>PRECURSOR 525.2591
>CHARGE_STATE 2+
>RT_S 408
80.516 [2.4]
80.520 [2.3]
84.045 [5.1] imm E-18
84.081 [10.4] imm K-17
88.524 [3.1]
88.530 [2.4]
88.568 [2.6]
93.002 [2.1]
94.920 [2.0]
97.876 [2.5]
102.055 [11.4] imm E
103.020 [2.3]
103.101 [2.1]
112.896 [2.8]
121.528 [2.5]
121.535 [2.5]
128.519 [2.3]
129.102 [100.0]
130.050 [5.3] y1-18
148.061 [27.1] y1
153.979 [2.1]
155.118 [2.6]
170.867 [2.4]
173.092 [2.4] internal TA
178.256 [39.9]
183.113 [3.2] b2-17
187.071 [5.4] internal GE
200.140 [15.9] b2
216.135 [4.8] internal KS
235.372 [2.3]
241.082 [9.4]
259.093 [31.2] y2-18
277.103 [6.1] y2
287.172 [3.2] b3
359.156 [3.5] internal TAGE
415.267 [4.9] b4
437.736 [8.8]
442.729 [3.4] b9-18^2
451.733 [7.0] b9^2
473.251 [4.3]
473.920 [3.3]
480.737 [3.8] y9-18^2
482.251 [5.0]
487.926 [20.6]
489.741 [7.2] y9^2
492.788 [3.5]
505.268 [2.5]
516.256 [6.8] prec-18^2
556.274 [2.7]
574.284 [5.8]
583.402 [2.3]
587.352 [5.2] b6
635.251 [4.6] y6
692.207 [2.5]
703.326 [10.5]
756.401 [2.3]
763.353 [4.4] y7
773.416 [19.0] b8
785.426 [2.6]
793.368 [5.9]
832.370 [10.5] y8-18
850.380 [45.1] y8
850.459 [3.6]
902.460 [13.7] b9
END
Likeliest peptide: AKSKTAGEEE - 0.99
Modified residues: none
Chemical formula: C42H72N12O19
Calculated mass: 1048.5037 Da
Precursor mass error: -0.0 ppm
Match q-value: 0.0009
Protein: Protein FRG1 (FRG1, Q14331)
Measured neutral mass: 1048.504 Da

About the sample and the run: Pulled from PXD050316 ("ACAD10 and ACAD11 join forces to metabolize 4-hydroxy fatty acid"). The biological material was derived from Homo sapiens. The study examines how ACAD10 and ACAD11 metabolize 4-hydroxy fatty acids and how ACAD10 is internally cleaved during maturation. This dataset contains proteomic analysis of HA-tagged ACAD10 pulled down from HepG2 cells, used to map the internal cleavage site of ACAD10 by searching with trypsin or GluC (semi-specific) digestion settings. Conditions of this sample: material: cell lysate affinity pull-down; extract: anti-HA pull-down. The peptides result from digestion with Glu-C. How were the spectra acquired? On Orbitrap Fusion Lumos, using HCD.